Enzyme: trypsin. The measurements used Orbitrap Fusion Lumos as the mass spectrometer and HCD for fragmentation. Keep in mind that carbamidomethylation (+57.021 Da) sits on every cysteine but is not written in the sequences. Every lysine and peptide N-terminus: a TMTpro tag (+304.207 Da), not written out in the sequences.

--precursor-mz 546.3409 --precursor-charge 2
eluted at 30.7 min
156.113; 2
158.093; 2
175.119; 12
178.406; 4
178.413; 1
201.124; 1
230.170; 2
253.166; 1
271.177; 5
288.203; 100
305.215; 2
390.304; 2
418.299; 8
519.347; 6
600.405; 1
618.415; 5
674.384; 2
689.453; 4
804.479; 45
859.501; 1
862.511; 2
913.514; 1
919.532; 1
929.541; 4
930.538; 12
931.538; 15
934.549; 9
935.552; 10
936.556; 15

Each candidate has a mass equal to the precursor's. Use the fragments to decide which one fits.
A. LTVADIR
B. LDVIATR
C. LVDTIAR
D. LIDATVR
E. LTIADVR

It's A: LTVADIR. b and y ions with a match: 8 for A, 3 for B, 3 for C, 3 for D and 4 for E.

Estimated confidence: 98%
Peak labels: 175.12 -> y(1), 288.20 -> y(2), 674.38 -> y(6), 418.30 -> b(1), 519.35 -> b(2), 618.42 -> b(3), 689.45 -> b(4), 804.48 -> b(5), 158.09 -> y(1)-NH3, 271.18 -> y(2)-NH3, 600.41 -> b(3)-H2O, 390.30 -> a(1), 201.12 -> int. TV, 305.22 -> whole tag